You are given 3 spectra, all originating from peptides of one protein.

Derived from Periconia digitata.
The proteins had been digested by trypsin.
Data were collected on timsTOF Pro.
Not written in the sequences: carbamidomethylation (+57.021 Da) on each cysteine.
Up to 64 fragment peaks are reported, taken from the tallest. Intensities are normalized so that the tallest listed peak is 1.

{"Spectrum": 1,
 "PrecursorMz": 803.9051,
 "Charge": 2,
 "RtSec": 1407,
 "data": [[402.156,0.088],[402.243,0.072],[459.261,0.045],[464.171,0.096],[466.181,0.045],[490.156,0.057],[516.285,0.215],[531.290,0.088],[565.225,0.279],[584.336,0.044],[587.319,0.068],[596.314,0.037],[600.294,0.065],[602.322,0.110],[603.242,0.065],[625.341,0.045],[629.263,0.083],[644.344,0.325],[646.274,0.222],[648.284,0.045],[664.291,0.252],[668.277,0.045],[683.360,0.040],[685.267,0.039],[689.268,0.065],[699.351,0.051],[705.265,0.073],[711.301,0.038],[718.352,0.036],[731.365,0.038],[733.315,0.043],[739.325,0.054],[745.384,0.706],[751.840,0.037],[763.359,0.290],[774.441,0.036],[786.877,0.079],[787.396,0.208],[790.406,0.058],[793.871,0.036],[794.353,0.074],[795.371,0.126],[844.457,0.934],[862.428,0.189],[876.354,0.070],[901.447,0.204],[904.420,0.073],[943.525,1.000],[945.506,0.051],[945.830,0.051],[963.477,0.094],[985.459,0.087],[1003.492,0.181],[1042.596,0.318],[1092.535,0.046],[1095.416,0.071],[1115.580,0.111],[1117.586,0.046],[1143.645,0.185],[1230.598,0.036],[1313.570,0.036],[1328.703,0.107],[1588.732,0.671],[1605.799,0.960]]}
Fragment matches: 402.156 int. DGQT, 402.243 y4, 459.261 y5, 464.171 b4, 516.285 y6, 565.225 b5, 587.319 y7, 644.344 y8, 646.274 b6-H2O, 664.291 b6, 745.384 y9, 763.359 b7, 844.457 y10, 862.428 b8, 943.525 y11, 963.477 b9, 1003.492 b10-NH3, 1042.596 y12, 1143.645 y13, 1328.703 y15
Possible peptides:
#1 YDGQTVVVTGAGGGLGR	0.99
Probably mixed in: GAMDDLTNGQAEAVGR [z=2] - 490.156 b5, 602.322 y6, 603.242 b6, 787.396 y8, 901.447 y9, 1230.598 y12

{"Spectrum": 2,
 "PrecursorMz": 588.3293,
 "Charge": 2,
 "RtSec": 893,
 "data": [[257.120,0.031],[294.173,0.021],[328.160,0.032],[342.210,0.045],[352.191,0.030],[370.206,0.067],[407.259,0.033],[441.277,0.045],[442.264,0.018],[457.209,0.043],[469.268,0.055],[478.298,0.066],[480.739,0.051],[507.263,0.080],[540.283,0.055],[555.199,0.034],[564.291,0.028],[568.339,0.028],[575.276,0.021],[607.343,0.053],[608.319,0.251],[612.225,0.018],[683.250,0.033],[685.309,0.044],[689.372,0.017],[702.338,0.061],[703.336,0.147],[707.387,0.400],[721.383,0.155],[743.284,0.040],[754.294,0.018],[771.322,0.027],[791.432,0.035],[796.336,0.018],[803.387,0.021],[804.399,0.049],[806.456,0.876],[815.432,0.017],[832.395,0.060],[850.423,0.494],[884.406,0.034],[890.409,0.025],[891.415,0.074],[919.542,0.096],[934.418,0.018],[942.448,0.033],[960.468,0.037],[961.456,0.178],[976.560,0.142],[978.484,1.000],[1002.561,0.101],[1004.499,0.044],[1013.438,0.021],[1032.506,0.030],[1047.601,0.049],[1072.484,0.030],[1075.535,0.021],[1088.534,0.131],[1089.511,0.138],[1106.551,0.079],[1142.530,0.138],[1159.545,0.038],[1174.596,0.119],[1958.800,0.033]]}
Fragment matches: 257.120 b4, 342.210 a5, 352.191 b5-H2O, 370.206 b5, 441.277 a6, 469.268 b6, 568.339 b7, 608.319 y6, 689.372 y7-H2O, 707.387 y7, 806.456 y8, 919.542 y9, 976.560 y10, 1047.601 y11
Possible peptides:
#1 GAAGIVVTGTTTK	0.99
Probably mixed in: AQQENEALFK [z=2] - 328.160 b3, 407.259 y3, 478.298 y4, 607.343 y5, 721.383 y6, 771.322 b7, 850.423 y7, 884.406 b8, 978.484 y8

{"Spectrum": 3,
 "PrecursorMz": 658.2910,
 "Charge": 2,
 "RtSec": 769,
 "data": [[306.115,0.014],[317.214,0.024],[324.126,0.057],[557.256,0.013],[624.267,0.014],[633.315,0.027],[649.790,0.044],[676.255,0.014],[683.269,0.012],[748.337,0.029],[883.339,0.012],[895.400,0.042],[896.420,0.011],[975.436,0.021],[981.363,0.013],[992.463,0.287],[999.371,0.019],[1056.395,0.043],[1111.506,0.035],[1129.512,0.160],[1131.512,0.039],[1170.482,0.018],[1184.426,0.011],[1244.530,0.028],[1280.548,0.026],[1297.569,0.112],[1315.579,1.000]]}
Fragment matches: 306.115 b3-H2O, 317.214 y3, 324.126 b3, 633.315 y6, 649.790 prec-NH3++, 683.269 b6, 748.337 y7, 895.400 y8, 975.436 y9-NH3, 981.363 b9-H2O, 992.463 y9, 999.371 b9, 1056.395 b10, 1111.506 y10-H2O, 1129.512 y10, 1244.530 y11, 1315.579 prec
Possible peptides:
#1 ADHPFDNSDGLK	0.99

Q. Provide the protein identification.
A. Peroxisomal hydratase-dehydrogenase-epimerase (PDIGIT_LOCUS10163, A0A9W4XTI1).

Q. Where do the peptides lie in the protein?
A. YDGQTVVVTGAGGGLGR (8-24), ADHPFDNSDGLK (578-589), GAAGIVVTGTTTK (725-737).

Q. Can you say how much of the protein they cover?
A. Coverage = 42/901 residues = 5%.